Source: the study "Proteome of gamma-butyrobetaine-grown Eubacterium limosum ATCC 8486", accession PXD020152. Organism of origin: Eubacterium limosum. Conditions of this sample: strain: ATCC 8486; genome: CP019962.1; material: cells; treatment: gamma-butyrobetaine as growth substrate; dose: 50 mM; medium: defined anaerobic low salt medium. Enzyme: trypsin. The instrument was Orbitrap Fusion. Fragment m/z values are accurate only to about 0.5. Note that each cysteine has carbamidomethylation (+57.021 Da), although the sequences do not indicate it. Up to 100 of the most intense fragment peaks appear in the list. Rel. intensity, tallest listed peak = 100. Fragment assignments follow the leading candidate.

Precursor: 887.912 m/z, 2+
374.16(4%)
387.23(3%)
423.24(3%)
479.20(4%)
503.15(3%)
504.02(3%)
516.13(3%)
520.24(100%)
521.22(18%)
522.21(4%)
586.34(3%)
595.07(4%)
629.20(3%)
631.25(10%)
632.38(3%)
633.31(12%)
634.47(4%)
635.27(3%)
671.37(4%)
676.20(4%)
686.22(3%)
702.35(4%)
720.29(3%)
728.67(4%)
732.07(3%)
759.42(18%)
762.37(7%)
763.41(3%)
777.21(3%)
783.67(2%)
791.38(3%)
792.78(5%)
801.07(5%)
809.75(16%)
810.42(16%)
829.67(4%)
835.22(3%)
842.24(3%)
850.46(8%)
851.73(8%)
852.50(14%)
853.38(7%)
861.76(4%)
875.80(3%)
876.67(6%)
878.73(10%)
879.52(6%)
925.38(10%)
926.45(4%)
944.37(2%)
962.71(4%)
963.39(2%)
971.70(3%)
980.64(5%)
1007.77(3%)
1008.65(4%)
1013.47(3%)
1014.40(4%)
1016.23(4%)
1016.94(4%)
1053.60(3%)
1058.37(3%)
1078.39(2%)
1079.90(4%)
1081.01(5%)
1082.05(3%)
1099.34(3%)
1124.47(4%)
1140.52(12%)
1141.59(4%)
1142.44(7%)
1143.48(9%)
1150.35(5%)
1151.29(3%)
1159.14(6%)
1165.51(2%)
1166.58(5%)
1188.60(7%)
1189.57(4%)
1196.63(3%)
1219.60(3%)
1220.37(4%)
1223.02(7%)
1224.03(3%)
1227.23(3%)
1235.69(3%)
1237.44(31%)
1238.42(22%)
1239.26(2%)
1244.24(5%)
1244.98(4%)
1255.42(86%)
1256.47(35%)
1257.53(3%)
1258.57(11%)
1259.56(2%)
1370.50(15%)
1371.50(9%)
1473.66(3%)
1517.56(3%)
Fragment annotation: b4-H2O at 387.23, y3 at 423.24, y4-NH3 at 503.15, y4 at 520.24, y4 13C at 521.22, y5 at 633.31, y5 13C at 634.47, y12²⁺ at 759.42, y6 at 762.37, y6 13C at 763.41, y13²⁺ at 809.75, y14-H2O²⁺ or b8 at 850.46, p-H2O²⁺ at 878.73, y7 at 925.38, y7 13C at 926.45, b9 at 1013.47, b10 at 1142.44, b11-H2O at 1237.44, b11 at 1255.42, y10 at 1256.47, y10 13C at 1257.53, y11 at 1370.50, y11 13C at 1371.50, y12 at 1517.56
Proposed peptide: GVTFNDSQ(+0.98)YEIPFEK
Match confidence: 30%
Other contenders: n/a
Precursor neutral mass: 1773.809 Da